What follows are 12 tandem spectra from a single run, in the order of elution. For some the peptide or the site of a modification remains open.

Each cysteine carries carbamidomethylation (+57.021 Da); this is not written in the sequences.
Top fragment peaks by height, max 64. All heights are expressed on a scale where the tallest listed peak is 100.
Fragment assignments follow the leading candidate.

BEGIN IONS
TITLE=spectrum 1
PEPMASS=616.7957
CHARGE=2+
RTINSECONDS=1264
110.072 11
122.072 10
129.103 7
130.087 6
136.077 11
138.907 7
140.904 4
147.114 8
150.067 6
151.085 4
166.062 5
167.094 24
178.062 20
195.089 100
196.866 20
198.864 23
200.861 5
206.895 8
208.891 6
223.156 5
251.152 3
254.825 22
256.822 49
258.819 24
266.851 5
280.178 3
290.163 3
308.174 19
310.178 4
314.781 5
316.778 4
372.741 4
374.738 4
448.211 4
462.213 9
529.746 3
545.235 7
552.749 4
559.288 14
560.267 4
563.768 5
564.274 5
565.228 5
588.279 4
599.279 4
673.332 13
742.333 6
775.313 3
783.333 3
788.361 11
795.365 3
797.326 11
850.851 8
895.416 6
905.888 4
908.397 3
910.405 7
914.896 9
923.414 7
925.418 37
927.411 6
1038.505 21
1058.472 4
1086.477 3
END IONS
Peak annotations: no assignments
Call: not identified

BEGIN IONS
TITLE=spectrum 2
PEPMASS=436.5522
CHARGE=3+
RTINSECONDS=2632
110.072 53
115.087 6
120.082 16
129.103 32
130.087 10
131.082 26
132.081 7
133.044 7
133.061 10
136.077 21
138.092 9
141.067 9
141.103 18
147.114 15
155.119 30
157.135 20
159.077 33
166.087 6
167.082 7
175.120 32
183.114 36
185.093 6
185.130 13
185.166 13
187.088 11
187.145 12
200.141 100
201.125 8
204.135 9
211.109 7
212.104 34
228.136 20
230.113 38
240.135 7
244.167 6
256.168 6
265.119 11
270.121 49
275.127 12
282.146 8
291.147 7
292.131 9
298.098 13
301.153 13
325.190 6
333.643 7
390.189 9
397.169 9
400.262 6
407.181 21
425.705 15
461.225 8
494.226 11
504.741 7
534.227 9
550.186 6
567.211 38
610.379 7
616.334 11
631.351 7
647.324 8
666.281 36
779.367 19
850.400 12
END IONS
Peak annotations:
| m/z | ion |
|---|---|
| 110.072 | H immonium |
| 133.044 | C(cam) immonium |
| 133.061 | y_1 |
| 200.141 | a_2 |
| 211.109 | b_2-NH3 |
| 212.104 | ASA-H2O internal |
| 228.136 | b_2 |
| 230.113 | ASA internal |
| 256.168 | AAL internal |
| 270.121 | y_2 |
| 282.146 | b_3-NH3 |
| 301.153 | ASAA internal |
| 333.643 | y_5++ |
| 390.189 | y_6++ |
| 397.169 | VCH internal |
| 407.181 | y_3 |
| 425.705 | y_7++ |
| 461.225 | y_8++ |
| 504.741 | y_9++ |
| 534.227 | VCHH internal |
| 550.186 | y_4-NH3 |
| 567.211 | y_4 |
| 666.281 | y_5 |
| 779.367 | y_6 |
| 850.400 | y_7 |
Call: NLASAALVCHHN selected as M+1 (0.99)

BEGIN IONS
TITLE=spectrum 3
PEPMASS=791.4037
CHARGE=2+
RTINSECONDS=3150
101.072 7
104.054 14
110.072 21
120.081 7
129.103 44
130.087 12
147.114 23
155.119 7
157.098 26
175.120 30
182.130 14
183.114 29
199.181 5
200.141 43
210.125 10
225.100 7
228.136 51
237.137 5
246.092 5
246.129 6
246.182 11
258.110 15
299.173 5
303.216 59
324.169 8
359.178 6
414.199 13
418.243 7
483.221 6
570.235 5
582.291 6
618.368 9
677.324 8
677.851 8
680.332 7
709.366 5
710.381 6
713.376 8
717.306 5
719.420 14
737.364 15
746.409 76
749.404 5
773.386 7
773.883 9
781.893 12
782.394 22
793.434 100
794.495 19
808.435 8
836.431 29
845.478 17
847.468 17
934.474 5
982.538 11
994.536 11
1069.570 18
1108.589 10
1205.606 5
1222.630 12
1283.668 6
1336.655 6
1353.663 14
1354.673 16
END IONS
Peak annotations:
| m/z | ion |
|---|---|
| 101.072 | a_1 |
| 104.054 | M immonium |
| 120.081 | F immonium |
| 175.120 | y_1 |
| 200.141 | a_2 |
| 210.125 | b_2-H2O |
| 228.136 | b_2 |
| 303.216 | y_2 |
| 359.178 | b_3 |
| 418.243 | y_3 |
| 570.235 | b_5-NH3 |
| 618.368 | y_5 |
| 717.306 | b_6-NH3 |
| 781.893 | precursor-H2O++ |
| 782.394 | precursor-NH3++ |
| 847.468 | y_7 |
| 994.536 | y_8 |
| 1108.589 | y_9 |
| 1205.606 | y_10-NH3 |
| 1222.630 | y_10 |
| 1336.655 | y_11-NH3 |
| 1353.663 | y_11 |
| 1354.673 | y_11 13C |
Call: QVMNNFQTSIDKR selected as M+1 (0.99)

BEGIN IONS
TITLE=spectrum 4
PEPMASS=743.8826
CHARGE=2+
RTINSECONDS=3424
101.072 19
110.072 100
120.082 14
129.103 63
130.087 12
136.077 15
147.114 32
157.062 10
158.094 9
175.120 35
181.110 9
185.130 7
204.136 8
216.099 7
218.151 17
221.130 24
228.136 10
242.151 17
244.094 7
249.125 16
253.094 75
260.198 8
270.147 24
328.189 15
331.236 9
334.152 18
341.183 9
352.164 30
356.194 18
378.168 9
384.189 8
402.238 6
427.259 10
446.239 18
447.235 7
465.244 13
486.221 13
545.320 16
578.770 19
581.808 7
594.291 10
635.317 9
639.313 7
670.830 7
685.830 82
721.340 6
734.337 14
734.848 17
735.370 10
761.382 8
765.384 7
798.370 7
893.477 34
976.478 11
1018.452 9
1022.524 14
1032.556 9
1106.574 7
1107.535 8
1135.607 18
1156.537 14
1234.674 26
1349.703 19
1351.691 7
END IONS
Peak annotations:
| m/z | ion |
|---|---|
| 101.072 | Q immonium |
| 110.072 | H immonium |
| 129.103 | y_1-H2O |
| 130.087 | y_1-NH3 |
| 147.114 | y_1 |
| 185.130 | IA internal |
| 216.099 | SQ internal |
| 218.151 | y_2 |
| 253.094 | b_2 |
| 328.189 | DVI internal |
| 331.236 | y_3 |
| 334.152 | b_3-H2O |
| 352.164 | b_3 |
| 465.244 | b_4 |
| 578.770 | b_10++ |
| 594.291 | b_5 |
| 635.317 | b_11++ |
| 670.830 | b_12++ |
| 735.370 | precursor-NH3++ |
| 893.477 | y_8 |
| 1022.524 | y_9 |
| 1135.607 | y_10 |
| 1156.537 | b_10 |
| 1234.674 | y_11 |
| 1349.703 | y_12 |
Call: HDVIEPVSQEIAK with a sodium ion in place of a proton (+21.982 Da); the site is not settled (0.90)

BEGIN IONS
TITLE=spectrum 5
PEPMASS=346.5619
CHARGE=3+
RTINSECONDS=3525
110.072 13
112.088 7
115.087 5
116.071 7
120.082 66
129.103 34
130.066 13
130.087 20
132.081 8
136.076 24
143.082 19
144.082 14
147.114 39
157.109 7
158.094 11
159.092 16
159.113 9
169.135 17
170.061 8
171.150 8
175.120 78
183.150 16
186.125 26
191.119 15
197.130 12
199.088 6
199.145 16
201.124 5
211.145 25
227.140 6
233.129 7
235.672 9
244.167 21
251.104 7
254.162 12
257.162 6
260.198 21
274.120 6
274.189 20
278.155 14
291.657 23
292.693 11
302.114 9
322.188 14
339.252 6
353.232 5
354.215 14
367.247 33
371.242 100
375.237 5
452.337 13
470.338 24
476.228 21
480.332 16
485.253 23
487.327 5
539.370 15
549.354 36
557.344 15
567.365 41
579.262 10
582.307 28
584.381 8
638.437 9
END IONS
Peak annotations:
| m/z | ion |
|---|---|
| 112.088 | R-NH3 immonium |
| 157.109 | y_1-H2O |
| 158.094 | y_1-NH3 |
| 175.120 | y_1 |
| 186.125 | y_3++ |
| 254.162 | b_2 |
| 257.162 | y_2-NH3 |
| 274.189 | y_2 |
| 339.252 | a_3 |
| 353.232 | y_3-H2O |
| 354.215 | y_3-NH3 |
| 367.247 | b_3 |
| 371.242 | y_3 |
| 452.337 | a_4 |
| 480.332 | b_4 |
| 539.370 | a_5 |
| 549.354 | b_5-H2O |
| 557.344 | y_5 |
| 567.365 | b_5 |
Call: RPLLSVPVR selected as M+1 (0.99)

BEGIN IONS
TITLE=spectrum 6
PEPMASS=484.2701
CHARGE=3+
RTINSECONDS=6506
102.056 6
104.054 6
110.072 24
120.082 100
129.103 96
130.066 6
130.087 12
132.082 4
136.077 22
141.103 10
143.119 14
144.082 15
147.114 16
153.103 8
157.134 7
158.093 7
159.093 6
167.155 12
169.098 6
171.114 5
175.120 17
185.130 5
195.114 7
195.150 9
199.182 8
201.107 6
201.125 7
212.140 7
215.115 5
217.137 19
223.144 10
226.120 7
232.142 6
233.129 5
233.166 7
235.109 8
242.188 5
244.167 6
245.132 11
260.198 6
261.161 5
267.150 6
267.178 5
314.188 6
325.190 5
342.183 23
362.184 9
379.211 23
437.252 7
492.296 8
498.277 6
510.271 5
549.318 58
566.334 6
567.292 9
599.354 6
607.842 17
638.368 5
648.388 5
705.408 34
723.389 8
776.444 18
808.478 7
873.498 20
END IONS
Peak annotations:
| m/z | ion |
|---|---|
| 102.056 | E immonium |
| 104.054 | M immonium |
| 110.072 | H immonium |
| 129.103 | y_1-H2O |
| 130.087 | y_1-NH3 |
| 136.077 | Y immonium |
| 147.114 | y_1 |
| 201.107 | a_2 |
| 242.188 | y_2-H2O |
| 260.198 | y_2 |
| 314.188 | a_3 |
| 342.183 | b_3 |
| 437.252 | b_4-H2O |
| 705.408 | b_6 |
Call: PMLLLHGEHYLK (0.45)

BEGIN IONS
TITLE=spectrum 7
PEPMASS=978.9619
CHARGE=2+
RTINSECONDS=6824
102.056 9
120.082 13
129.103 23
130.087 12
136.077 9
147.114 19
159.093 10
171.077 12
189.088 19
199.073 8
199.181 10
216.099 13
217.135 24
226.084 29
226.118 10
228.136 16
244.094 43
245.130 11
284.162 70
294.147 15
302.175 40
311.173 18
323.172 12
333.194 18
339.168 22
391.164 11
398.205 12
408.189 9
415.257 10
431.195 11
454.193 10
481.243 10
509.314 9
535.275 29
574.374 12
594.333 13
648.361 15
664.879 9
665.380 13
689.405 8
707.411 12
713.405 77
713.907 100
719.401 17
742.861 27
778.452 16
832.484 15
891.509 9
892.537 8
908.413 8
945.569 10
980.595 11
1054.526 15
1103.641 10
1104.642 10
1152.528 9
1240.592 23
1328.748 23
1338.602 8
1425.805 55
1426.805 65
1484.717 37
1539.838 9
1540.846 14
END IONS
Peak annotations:
| m/z | ion |
|---|---|
| 102.056 | a_1 |
| 120.082 | F immonium |
| 129.103 | y_1-H2O |
| 130.087 | y_1-NH3 |
| 136.077 | Y immonium |
| 147.114 | y_1 |
| 159.093 | W immonium |
| 216.099 | a_2 |
| 226.084 | b_2-H2O |
| 244.094 | b_2 |
| 333.194 | y_2 |
| 339.168 | b_3-H2O |
| 431.195 | PFGE internal |
| 454.193 | b_4-H2O |
| 574.374 | y_4 |
| 689.405 | y_5 |
| 742.861 | y_12++ |
| 1054.526 | y_8 |
| 1240.592 | y_10 |
| 1484.717 | y_12 |
Call: ENLDPFGEYSDDKLWK selected as M+1 (0.99)

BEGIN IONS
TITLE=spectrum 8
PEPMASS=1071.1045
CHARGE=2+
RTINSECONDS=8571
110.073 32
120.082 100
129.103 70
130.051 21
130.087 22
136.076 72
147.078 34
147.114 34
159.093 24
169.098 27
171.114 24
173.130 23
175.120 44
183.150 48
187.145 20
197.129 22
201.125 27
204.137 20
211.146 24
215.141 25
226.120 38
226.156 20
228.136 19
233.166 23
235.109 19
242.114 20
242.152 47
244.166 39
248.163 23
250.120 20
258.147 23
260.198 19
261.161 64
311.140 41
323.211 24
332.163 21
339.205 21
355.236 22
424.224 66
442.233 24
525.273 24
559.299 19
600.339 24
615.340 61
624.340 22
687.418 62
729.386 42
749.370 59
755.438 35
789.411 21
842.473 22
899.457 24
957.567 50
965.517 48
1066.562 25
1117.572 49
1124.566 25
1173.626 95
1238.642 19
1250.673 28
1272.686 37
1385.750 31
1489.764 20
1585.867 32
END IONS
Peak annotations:
| m/z | ion |
|---|---|
| 129.103 | y_1-H2O |
| 130.087 | y_1-NH3 |
| 136.076 | Y immonium |
| 147.114 | y_1 |
| 183.150 | a_2 |
| 211.146 | b_2 |
| 242.114 | PGS internal |
| 260.198 | y_2 |
| 332.163 | PAY internal |
| 424.224 | b_5-H2O |
| 442.233 | b_5 |
| 615.340 | y_5 |
| 729.386 | y_6 |
| 755.438 | b_8 |
| 842.473 | y_7 |
| 1173.626 | y_10 |
| 1272.686 | y_11 |
| 1385.750 | y_12 |
| 1585.867 | y_14 |
Call: LPGSSLTVIVPAYINPEELK selected as M+1 (0.99)

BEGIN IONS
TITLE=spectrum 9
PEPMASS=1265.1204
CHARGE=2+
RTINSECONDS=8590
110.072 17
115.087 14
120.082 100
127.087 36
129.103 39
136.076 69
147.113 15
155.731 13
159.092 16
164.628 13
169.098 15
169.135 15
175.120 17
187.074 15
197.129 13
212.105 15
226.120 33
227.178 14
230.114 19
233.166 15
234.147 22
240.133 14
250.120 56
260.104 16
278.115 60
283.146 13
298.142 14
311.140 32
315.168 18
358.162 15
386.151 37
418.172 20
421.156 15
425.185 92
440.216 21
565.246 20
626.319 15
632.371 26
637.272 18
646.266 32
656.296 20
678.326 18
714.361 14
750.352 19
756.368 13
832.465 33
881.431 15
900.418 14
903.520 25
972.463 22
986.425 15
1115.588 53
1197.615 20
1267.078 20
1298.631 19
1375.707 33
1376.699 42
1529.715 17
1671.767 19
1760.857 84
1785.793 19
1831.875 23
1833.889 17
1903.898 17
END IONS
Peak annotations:
| m/z | ion |
|---|---|
| 120.082 | F immonium |
| 129.103 | y_1-H2O |
| 136.076 | Y immonium |
| 147.113 | y_1 |
| 169.098 | AP internal |
| 187.074 | DA internal |
| 212.105 | SAA-H2O internal |
| 226.120 | PQ internal |
| 227.178 | LL internal |
| 230.114 | SAA internal |
| 234.147 | y_2 |
| 250.120 | a_2 |
| 260.104 | b_2-H2O |
| 278.115 | b_2 |
| 283.146 | YF-CO internal |
| 311.140 | YF internal |
| 386.151 | PQC internal |
| 421.156 | CPY internal |
| 425.185 | b_3 |
| 632.371 | y_6 |
| 646.266 | PQCPY internal |
| 678.326 | b_6-H2O |
| 750.352 | b_7-NH3 |
| 832.465 | y_8 |
| 903.520 | y_9 |
| 1115.588 | y_11 |
| 1375.707 | y_13 |
| 1376.699 | y_13 13C |
| 1760.857 | y_16 |
| 1831.875 | y_17 |
Call: NYFLSAAPQCPYPDASLGDLLSK selected as M+2 (0.99)

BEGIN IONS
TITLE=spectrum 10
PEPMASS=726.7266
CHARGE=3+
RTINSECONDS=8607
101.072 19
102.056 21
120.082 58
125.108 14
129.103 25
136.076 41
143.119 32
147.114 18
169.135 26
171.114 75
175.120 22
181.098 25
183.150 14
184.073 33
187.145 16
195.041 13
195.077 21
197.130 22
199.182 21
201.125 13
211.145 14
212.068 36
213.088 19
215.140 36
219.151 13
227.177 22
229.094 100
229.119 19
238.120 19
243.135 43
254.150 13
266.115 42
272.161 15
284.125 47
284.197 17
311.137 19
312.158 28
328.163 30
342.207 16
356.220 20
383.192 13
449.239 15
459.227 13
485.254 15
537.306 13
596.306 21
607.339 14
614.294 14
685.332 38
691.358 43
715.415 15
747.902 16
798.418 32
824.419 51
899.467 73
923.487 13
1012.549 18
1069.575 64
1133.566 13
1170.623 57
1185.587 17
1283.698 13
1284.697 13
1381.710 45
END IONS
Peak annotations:
| m/z | ion |
|---|---|
| 102.056 | E immonium |
| 120.082 | F immonium |
| 129.103 | y_1-H2O |
| 147.114 | y_1 |
| 212.068 | b_2-NH3 |
| 229.094 | b_2 |
| 254.150 | VTA-H2O internal |
| 272.161 | VTA internal |
| 311.137 | b_3-NH3 |
| 312.158 | PVD internal |
| 328.163 | b_3 |
| 342.207 | VEL internal |
| 356.220 | ELI internal |
| 459.227 | PVDF internal |
| 537.306 | y_4 |
| 691.358 | y_12++ |
| 747.902 | y_13++ |
| 824.419 | y_7 |
| 923.487 | y_8 |
| 1185.587 | y_10 |
| 1381.710 | y_12 |
Call: NNVELILPVDFVTADKFDK selected as M+1 (0.99)

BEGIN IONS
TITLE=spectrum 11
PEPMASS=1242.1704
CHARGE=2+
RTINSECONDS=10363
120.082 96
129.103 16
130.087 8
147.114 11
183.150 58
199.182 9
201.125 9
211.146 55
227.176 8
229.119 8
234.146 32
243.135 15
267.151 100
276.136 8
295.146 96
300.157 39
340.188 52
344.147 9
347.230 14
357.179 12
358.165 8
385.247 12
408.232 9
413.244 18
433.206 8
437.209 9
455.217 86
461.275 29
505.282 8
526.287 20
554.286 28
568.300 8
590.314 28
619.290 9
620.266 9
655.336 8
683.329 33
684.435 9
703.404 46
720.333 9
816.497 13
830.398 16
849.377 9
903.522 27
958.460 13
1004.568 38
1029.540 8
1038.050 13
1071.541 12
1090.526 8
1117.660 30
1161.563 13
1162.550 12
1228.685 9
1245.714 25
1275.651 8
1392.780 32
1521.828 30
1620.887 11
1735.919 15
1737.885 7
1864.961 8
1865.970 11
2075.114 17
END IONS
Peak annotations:
| m/z | ion |
|---|---|
| 120.082 | F immonium |
| 129.103 | y_1-H2O |
| 130.087 | y_1-NH3 |
| 147.114 | y_1 |
| 183.150 | LP-CO internal |
| 199.182 | IL-CO internal |
| 201.125 | SI internal |
| 211.146 | LP internal |
| 227.176 | IL internal |
| 229.119 | VE internal |
| 234.146 | y_2 |
| 243.135 | LE internal |
| 267.151 | a_2 |
| 276.136 | FQ internal |
| 295.146 | b_2 |
| 340.188 | PLE internal |
| 344.147 | EDV internal |
| 347.230 | y_3 |
| 357.179 | LEN internal |
| 358.165 | LED internal |
| 408.232 | b_3 |
| 455.217 | PLED internal |
| 461.275 | y_4 |
| 505.282 | b_4 |
| 554.286 | PLEDV internal |
| 590.314 | y_5 |
| 683.329 | PLEDVE internal |
| 703.404 | y_6 |
| 816.497 | y_7 |
| 903.522 | y_8 |
| 1004.568 | y_9 |
| 1029.540 | y_18-NH3++ |
| 1038.050 | y_18++ |
| 1117.660 | y_10 |
| 1228.685 | y_11-NH3 |
| 1245.714 | y_11 |
| 1392.780 | y_12 |
| 1521.828 | y_13 |
| 1620.887 | y_14 |
| 1735.919 | y_15 |
| 1864.961 | y_16 |
| 1865.970 | y_16 13C |
| 2075.114 | y_18 |
Call: FFLPLEDVEFQLTSILENLSK selected as M+1 (0.99)

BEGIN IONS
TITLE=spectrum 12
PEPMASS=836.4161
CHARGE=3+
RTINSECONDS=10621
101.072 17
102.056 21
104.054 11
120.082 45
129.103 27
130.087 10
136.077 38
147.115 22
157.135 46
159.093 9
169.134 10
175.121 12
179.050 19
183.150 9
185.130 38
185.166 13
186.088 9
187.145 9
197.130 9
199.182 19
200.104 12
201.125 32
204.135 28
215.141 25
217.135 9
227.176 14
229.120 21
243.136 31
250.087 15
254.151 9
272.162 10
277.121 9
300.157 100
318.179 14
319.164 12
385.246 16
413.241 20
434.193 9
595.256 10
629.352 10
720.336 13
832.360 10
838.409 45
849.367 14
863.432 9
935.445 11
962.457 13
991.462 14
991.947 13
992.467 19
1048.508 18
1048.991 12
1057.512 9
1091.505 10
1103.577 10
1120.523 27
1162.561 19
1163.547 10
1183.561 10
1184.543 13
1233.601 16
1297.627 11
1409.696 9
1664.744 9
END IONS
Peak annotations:
| m/z | ion |
|---|---|
| 101.072 | Q immonium |
| 102.056 | E immonium |
| 129.103 | y_1-H2O |
| 130.087 | y_1-NH3 |
| 147.115 | y_1 |
| 157.135 | a_2 |
| 159.093 | W immonium |
| 185.130 | b_2 |
| 204.135 | y_2 |
| 272.162 | a_3 |
| 300.157 | b_3 |
| 318.179 | y_3 |
| 385.246 | a_4 |
| 413.241 | b_4 |
| 720.336 | y_6 |
| 832.360 | y_7-NH3 |
| 849.367 | y_7 |
| 962.457 | y_8 |
| 991.462 | b_9 |
| 1120.523 | b_10 |
| 1233.601 | b_11 |
Call: LADLIEENAELLAQIETWDNGK with a sodium ion in place of a proton (+21.982 Da); the site is not settled (0.90)

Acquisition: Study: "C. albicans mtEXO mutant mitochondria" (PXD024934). In terms of species, the sample is from Candida albicans. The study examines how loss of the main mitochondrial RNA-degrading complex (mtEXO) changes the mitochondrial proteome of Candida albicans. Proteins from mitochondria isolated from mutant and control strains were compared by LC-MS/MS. Recorded for this sample: material: isolated mitochondria; extract: FASP trypsin digest. The peptides come from proteins digested with trypsin. Tandem mass spectra were obtained on LTQ Orbitrap Elite by means of HCD fragmentation.